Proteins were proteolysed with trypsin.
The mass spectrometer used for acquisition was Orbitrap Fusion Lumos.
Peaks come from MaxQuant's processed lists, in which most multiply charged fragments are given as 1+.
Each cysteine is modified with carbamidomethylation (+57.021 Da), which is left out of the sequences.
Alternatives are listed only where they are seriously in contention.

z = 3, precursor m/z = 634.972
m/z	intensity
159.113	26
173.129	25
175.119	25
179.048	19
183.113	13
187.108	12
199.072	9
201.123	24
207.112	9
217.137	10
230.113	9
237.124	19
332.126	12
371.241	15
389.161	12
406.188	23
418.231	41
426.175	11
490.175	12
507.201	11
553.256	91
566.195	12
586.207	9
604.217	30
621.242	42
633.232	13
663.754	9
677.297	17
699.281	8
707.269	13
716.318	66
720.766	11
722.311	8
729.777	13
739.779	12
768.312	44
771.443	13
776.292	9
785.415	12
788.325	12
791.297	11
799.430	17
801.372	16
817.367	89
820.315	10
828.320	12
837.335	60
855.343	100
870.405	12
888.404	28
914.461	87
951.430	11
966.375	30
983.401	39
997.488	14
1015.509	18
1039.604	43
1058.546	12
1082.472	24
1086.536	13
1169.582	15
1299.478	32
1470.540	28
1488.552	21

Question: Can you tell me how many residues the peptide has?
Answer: Length: 16 residues.

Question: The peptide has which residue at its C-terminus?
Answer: R (arginine).

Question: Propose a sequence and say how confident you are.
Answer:
#1 ISNLKNEDTATYFCAR (prob. 99%)

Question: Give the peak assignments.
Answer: 173.129 (a2); 175.119 (y1); 183.113 (b2-H2O); 201.123 (b2); 389.161 (y3-NH3); 406.188 (y3); 553.256 (y4); 716.318 (y5); 799.430 (b7); 817.367 (y6); 888.404 (y7); 914.461 (b8); 997.488 (b9-H2O); 1015.509 (b9); 1058.546 (a10); 1086.536 (b10); 1169.582 (b11-H2O)

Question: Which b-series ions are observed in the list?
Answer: b2, b7, b8, b9 and b10.

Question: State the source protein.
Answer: Immunoglobulin heavy variable 9-4 (Ighv9-4, A0A0A6YWH6, Mus musculus), residues 102 to 117.